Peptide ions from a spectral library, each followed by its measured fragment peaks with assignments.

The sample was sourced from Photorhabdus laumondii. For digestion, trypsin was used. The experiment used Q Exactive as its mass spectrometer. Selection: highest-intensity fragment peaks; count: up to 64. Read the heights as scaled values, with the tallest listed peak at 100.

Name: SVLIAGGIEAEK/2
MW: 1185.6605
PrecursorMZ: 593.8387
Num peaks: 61
84.045 3 imm(E-H2O)
84.081 6 imm(K-NH3)
86.097 65 imm(L/I)
87.056 2
101.071 4
102.056 2 imm(E)
110.072 2
114.092 2
129.103 8 y1-H2O+
130.086 3 y1-NH3+
136.076 6
147.113 8 y1+
157.134 2 IA-CO internal
159.113 60 a2+
175.119 2
185.129 3 IA internal
187.108 78 b2+
199.181 39 LI-CO internal
215.140 2 IE-CO internal
227.176 17 LI internal
228.135 2 GGI internal
240.134 3
242.151 1 IAG internal
243.134 3 IE internal
255.170 8
258.146 4 y2-H2O+
271.177 2
276.156 5 y2+
282.182 3 b3-H2O+
298.214 2 LIA internal
299.172 3 IAGG internal
300.192 66 b3+
330.130 1 EAE internal
347.101 1
347.193 12 y3+
353.219 3
357.177 2 GGIE internal
371.231 6
385.283 3 a4+
400.222 2
412.257 1
413.277 8 b4+
428.212 4
454.230 2
458.225 3 y4-H2O+
476.235 9 y4+
484.313 2 b5+
499.254 3
589.320 3 y5+
606.291 2
628.294 3
646.341 8 y6+
703.363 49 y7+
717.363 2
774.400 100 y8+
830.435 2
869.478 1 y9-H2O+
887.484 39 y9+
958.477 2
959.490 6
1000.569 23 y10+
Estimated confidence: 99%

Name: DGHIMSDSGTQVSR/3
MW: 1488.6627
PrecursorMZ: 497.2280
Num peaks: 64
104.053 26 imm(M)
110.072 74 imm(H)
113.071 9
120.081 11
129.103 53
130.086 12
131.082 12 GT-CO internal
136.076 20
141.066 8 GT-H2O internal
147.077 10
147.113 17
157.061 10
158.093 9 y1-NH3+
159.077 13 GT internal
175.072 11 SD-CO internal
175.119 45 y1+
185.165 23
203.067 16 SD internal
217.137 13
228.098 9
230.114 8 TQ internal
236.138 16 y4-H2O++
245.123 10 y2-NH3+
251.151 8 HI internal
256.627 11
262.151 67 y2+
263.626 14
275.207 9
292.104 10 b3-H2O+
295.667 10 y5++
306.659 8
310.115 100 b3+
315.172 31 y6-H2O++
342.659 10
358.688 13 y7-H2O++
361.220 89 y3+
395.203 12 a4+
423.199 58 b4+
471.268 10 y4-H2O+
472.252 35 y4-NH3+
479.549 8
485.551 15
489.279 93 y4+
491.225 14 p-H2O+++
500.712 13
554.240 28 b5+
574.359 11
590.327 25 y5+
615.304 9
623.260 12 b6-H2O+
629.350 18
641.270 14 b6+
645.398 11
647.347 35 y6+
716.371 19 y7-H2O+
732.428 8
734.383 13 y7+
756.297 29 b7+
799.911 9
831.395 10 y8-H2O+
843.303 8
882.338 11 b9-H2O+
900.350 14 b9+
918.429 11 y9-H2O+
Estimated confidence: 99%

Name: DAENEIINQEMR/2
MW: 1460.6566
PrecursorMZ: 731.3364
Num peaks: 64
102.056 11 imm(E)
129.103 6
130.087 4
136.076 4
147.113 11
159.077 29 a2+
175.119 13 y1+
187.072 36 b2+
199.181 26
201.087 4 AE internal
216.098 5 EN-CO internal
226.083 14 EN-H2O internal
227.176 10
244.093 31 EN internal
246.181 4
298.104 3 b3-H2O+
306.160 15 y2+
316.114 17 b3+
338.099 3
342.202 4
355.125 7 ENE-H2O internal
357.178 12 NEI internal
373.136 7 ENE internal
385.135 3
413.130 5 b4-NH3+
423.189 4
430.158 9 b4+
435.202 11 y3+
441.198 4
470.262 7
514.180 5
541.188 4 b5-H2O+
542.175 12 b5-NH3+
552.802 5
559.200 32 b5+
561.315 4
563.262 11 y4+
583.347 4
618.828 17
627.263 9
655.257 5 b6-NH3+
660.277 8 y5-NH3+
666.384 6
672.283 6 b6+
675.370 12
677.304 64 y5+
773.362 6 y6-NH3+
781.410 8
790.389 100 y6+
800.374 3
801.360 5
880.478 14
903.473 55 y7+
993.565 8
1014.498 3 y8-H2O+
1032.516 23 y8+
1054.583 4
1121.623 4
1129.536 4 y9-NH3+
1146.560 26 y9+
1217.641 5
1236.650 22
1258.581 3 y10-NH3+
1275.600 3 y10+
Estimated confidence: 99%

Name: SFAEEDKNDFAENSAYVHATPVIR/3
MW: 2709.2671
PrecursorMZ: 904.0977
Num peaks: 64
201.087 12 AE internal
207.113 40 a2+
235.108 32 b2+
306.145 19 b3+
397.238 44 y7++
435.187 9 b4+
446.772 14 y8++
484.325 28 y4+
528.304 12 y9++
563.822 6 y10++
585.373 33 y5+
607.339 10 y11++
627.767 5 b11++
656.410 65 y6+
664.362 8 y12++
679.258 6 b6+
692.285 8 b12++
728.881 5 y13++
764.401 5 y14++
764.902 6 y14++ M+1
783.821 14 b14-H2O++
784.321 16 b14-NH3++
792.827 13 b14++
793.467 100 y7+
793.817 6
798.847 5
819.340 6 b15-H2O++
819.839 8 b15-NH3++
826.066 9 y22+++
826.398 17 y22+++ M+1
837.933 6 y15++
838.436 9 y15++ M+1
892.543 37 y8+
895.452 6 y16++
895.931 9
898.096 11 p-H2O+++
898.429 27 p-NH3+++
921.396 6 b8+
949.391 6
952.470 12 y17++
1016.534 8
1017.018 13
1027.942 8 b18++
1036.422 14 b9+
1055.604 33 y9+
1063.455 6 b19++
1074.033 9 y19++
1074.534 15 y19++ M+1
1113.981 5 b20++
1126.637 12 y10+
1138.551 8 y20++
1139.052 12 y20++ M+1
1183.494 9 b10+
1203.573 7
1213.674 10 y11+
1238.605 6
1239.099 12
1254.530 14 b11+
1327.717 8 y12+
1383.575 10 b12+
1655.686 5 b15+
1656.685 6 b15+ M+1
1917.831 7 b17+
1918.809 7 b17+ M+1
Estimated confidence: 99%

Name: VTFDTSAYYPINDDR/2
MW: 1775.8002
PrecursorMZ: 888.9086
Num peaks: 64
128.107 4
136.076 3 imm(Y)
173.129 11 a2+
175.119 17 y1+
183.113 7 b2-H2O+
201.123 17 b2+
217.082 5 DT internal
221.128 6 TF-CO internal
235.108 2 AY internal
242.114 3 TSA-H2O internal
249.124 5 TF internal
260.124 2 TSA internal
263.103 7 FD internal
270.145 2
286.103 2
290.146 17 y2+
322.141 2 SAY internal
330.182 8 b3-H2O+
341.183 2
346.141 6 TFD-H2O internal
357.142 3
364.150 22 TFD internal
375.152 3 DTSA internal
405.175 5 y3+
423.188 3 TSAY internal
447.187 5
463.219 8 b4+
465.198 6 TFDT internal
486.209 2
504.202 3
519.213 7 y4+
522.225 2
534.223 2
538.214 2
546.259 3 b5-H2O+
564.266 4 b5+
569.234 2
587.245 5
605.255 6
606.267 2
615.276 2 y5-NH3+
623.266 4
632.301 3 y5+
633.289 4 b6-H2O+
651.304 2 b6+
669.317 2
685.288 2
686.310 3
704.327 6 b7-H2O+
712.327 5 y6-NH3+
722.337 3 b7+
729.353 100 y6+
768.322 3
786.334 3
867.380 3
875.401 3
892.417 61 y7+
1055.479 62 y8+
1126.518 39 y9+
1213.550 42 y10+
1314.598 22 y11+
1411.611 2 y12-H2O+
1429.625 20 y12+
1576.691 10 y13+
Estimated confidence: 99%